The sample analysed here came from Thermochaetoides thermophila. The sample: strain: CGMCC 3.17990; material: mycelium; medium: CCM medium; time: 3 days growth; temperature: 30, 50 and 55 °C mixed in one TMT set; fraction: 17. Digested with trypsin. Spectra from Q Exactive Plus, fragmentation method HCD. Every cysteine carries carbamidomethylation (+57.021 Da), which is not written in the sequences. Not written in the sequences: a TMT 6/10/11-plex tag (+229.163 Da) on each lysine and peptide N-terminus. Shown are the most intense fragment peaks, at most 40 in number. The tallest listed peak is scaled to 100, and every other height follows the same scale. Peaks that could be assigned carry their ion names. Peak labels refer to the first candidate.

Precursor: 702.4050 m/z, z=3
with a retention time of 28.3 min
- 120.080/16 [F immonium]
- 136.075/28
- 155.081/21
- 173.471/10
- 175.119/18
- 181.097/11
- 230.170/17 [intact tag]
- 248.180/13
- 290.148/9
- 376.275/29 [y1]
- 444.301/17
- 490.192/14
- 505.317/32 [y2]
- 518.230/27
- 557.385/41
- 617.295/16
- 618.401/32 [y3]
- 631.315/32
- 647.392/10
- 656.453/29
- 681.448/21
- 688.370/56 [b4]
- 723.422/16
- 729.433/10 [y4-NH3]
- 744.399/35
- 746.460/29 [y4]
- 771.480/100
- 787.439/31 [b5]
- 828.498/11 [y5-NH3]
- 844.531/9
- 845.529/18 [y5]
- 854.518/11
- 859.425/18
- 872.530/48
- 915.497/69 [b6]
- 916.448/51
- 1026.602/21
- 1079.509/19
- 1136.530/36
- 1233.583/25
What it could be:
- TELDVQPTFVQLEK [high, 90%]
PTMs: only the fixed ones | Elemental formula: C90[13C]8H159N19[15N]2O29 | Calculated monoisotopic mass: 2104.1822 Da | Error: +5.2 ppm | Share of listed intensity explained: 33% | Cleavages seen: 8 of 13 | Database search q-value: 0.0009 | Protein: Uncharacterized protein (CTHT_0058440, G0SCU3) | Species: Chaetomium thermophilum | Neutral mass: 2104.193 Da | Residues the ladder does not order: T1-D4, P7-F9
Probable co-eluting peptide: LTIVDTPGYGDLINNDR (3+, m/z 702.37): 175.119 -> y1; 444.301 -> b2; 518.230 -> y4; 557.385 -> b3; 631.315 -> y5; 656.453 -> b4; 744.399 -> y6; 771.480 -> b5; 859.425 -> y7; 872.530 -> b6; 916.448 -> y8; 1026.602 -> b8; 1079.509 -> y9; 1136.530 -> y10; 1233.583 -> y11